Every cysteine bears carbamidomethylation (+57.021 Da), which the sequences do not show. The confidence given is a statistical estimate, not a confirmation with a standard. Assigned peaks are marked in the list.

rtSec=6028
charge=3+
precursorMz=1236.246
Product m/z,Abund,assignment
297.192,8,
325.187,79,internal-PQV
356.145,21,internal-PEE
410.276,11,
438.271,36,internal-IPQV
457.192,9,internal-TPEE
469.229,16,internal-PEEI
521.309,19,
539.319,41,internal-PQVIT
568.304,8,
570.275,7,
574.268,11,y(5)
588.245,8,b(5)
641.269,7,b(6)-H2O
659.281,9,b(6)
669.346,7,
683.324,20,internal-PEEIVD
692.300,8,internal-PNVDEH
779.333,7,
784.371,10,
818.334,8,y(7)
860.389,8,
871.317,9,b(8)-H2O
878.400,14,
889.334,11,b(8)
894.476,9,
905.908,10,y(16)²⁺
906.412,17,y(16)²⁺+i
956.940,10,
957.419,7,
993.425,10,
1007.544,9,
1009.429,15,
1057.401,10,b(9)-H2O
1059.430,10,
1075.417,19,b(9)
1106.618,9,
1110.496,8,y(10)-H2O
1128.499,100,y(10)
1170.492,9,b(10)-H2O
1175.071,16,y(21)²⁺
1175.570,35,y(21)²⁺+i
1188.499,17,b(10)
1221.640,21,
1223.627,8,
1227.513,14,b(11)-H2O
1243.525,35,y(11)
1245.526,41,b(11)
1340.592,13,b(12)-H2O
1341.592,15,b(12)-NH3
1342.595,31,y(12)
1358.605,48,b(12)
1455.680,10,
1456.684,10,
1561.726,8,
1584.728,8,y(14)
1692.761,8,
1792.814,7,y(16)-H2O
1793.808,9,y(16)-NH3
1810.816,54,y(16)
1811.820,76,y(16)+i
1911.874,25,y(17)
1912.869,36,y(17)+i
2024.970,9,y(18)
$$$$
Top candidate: EAMQQADDWLGIPQVITPEEIVDPNVDEHSVMT - near certain
Molecular formula: C160H248N40O57S2 | Theoretical neutral mass: 3705.7178 Da | Explained intensity: 80% | Protein's organism: Homo sapiens | Measured neutral mass: 3705.716 Da | Order not fixed by the main ion series: E1-Q5, P13-V15, P18-E19, E20-I21, P24-V26, D27-E28, H29-T33

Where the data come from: Sampled organism(s): Homo sapiens. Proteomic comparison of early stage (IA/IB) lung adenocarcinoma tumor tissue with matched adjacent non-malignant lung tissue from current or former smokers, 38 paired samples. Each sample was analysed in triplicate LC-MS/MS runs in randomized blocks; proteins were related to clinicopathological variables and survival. Sample details: material: lung tissue; clinical group: adjacent non-malignant lung tissue; method: nanoLC-MS/MS, Q Exactive Plus, data-dependent, label-free. Precursors were fragmented using HCD.